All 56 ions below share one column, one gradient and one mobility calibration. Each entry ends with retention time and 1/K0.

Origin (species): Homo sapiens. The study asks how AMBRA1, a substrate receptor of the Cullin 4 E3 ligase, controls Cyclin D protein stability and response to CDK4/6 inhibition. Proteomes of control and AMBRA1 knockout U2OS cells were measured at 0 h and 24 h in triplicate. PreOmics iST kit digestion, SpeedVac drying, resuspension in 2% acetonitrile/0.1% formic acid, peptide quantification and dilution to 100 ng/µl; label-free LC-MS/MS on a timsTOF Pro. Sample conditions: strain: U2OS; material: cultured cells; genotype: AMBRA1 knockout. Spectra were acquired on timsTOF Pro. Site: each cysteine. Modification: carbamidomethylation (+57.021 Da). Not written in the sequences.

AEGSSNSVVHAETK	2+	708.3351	0.0	1.003
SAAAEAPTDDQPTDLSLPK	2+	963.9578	17.9	1.150
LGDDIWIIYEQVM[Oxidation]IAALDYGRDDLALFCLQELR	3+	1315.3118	46.9	1.245
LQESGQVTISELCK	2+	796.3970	17.1	1.048
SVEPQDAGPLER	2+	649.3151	11.2	0.949
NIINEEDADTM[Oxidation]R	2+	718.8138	10.3	0.980
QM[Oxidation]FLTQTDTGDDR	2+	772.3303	11.5	1.013
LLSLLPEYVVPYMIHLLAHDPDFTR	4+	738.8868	45.4	0.933
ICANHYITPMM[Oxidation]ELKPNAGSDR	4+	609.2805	17.2	0.905
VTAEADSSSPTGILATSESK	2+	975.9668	16.0	1.150
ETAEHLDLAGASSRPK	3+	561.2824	9.8	0.876
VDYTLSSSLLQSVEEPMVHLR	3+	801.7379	32.0	1.032
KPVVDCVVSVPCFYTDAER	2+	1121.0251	23.3	1.244
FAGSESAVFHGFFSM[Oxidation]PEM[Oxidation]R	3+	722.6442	23.8	0.899
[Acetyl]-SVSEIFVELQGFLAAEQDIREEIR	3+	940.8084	47.0	1.160
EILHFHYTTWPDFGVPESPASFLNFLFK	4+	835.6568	42.6	0.936
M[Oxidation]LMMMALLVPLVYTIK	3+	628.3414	44.5	0.929
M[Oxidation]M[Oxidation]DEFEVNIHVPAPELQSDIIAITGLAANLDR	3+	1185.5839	41.0	1.180
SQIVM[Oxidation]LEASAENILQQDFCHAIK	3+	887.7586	34.4	1.003
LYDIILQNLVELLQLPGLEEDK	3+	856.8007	47.0	1.046
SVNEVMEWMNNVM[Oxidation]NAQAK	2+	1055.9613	27.6	1.196
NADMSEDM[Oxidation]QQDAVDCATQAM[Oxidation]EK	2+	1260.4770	12.2	1.256
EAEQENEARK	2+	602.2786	1.9	0.913
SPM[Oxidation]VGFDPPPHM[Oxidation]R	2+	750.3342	12.3	1.007
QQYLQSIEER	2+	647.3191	14.1	0.969
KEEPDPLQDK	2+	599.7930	6.0	0.893
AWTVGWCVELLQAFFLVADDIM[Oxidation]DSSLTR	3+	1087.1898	47.1	1.259
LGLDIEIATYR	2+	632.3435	25.0	0.961
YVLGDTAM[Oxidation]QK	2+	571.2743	9.1	0.895
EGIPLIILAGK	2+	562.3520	28.5	0.883
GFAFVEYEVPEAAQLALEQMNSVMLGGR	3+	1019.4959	44.6	1.086
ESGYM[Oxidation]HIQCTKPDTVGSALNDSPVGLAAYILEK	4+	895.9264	31.5	0.928
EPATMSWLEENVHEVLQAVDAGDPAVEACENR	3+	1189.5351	40.0	1.093
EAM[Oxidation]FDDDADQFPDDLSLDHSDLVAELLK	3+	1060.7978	35.0	1.079
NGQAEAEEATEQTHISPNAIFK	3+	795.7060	19.5	0.946
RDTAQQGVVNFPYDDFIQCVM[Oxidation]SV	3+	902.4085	33.2	1.000
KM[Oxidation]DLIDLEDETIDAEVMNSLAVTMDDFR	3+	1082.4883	41.2	1.083
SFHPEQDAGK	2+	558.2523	0.0	0.867
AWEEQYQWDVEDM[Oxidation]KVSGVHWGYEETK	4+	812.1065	19.5	1.007
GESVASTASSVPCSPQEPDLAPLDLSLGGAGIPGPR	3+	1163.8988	31.2	1.130
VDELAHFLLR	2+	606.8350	23.5	0.975
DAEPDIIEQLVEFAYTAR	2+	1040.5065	43.7	1.200
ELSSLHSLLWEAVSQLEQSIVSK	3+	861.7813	44.5	0.977
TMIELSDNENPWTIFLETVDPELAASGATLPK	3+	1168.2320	46.5	1.164
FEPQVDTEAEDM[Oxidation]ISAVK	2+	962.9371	19.3	1.158
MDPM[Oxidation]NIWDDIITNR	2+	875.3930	30.7	1.087
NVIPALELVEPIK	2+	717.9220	29.9	1.005
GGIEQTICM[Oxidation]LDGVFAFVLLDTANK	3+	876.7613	46.9	1.103
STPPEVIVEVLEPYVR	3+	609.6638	36.0	0.922
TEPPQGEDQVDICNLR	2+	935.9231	17.0	1.114
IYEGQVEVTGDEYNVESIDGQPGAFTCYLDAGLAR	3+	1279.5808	32.1	1.183
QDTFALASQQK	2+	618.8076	11.8	0.939
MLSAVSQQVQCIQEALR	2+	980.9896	27.5	1.159
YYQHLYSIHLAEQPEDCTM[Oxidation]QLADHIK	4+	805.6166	21.2	1.026
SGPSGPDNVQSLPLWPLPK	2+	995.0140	29.7	1.171
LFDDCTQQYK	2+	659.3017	12.1	0.956